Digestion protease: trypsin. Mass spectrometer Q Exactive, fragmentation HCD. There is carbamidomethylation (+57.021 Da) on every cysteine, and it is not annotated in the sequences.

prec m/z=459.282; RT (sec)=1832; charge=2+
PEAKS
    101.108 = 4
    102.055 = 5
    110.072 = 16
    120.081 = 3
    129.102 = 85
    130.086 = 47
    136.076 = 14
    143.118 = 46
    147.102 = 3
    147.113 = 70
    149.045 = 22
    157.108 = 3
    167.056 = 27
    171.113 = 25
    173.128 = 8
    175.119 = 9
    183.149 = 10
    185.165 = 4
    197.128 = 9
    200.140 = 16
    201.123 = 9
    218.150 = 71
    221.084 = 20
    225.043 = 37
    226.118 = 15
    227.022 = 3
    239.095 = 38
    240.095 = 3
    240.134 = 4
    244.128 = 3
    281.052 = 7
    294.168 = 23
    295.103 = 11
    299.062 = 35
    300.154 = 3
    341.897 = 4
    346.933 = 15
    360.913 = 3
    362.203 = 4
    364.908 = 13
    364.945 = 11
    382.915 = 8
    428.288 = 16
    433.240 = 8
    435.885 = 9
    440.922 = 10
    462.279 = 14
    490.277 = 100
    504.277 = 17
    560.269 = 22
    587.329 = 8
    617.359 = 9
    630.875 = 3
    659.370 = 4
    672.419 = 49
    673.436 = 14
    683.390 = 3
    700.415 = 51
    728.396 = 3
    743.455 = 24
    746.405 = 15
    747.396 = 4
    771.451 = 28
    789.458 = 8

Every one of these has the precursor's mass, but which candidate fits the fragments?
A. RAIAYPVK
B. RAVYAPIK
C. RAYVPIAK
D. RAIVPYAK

C, that is, RAYVPIAK.

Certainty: fairly high
Labelled peaks: immonium K = 101.108; y1-H2O = 129.102; y1-NH3 = 130.086; immonium Y = 136.076; y1 = 147.113; y2-H2O = 200.140; y2-NH3 = 201.123; y2 = 218.150; b5++ = 294.168; y4 = 428.288; a4 = 462.279; b4 = 490.277; b5 = 587.329; a6 = 672.419; b6-NH3 = 683.390; b6 = 700.415; a7 = 743.455; b7 = 771.451
Likely also present: AVELAANTK, 2+, precursor 458.76. Ions: b2 = 171.113; b3 = 300.154; y3 = 362.203; y4 = 433.240; y5 = 504.277; y6 = 617.359; y7 = 746.405